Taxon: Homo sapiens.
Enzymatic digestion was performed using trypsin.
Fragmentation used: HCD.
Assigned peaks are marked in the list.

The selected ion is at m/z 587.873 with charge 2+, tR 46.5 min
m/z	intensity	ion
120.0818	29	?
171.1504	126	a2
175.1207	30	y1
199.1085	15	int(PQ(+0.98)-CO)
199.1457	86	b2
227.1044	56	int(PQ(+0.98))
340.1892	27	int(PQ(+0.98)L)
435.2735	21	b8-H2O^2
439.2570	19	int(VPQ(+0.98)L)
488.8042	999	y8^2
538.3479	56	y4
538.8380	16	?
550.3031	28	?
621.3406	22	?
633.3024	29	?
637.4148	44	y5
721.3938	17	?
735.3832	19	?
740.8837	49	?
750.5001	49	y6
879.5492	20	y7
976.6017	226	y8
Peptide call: VVPQ(+0.98)LVHILR, probability 99%
Mods: deamidation on Q4; Bond coverage: 6 of 9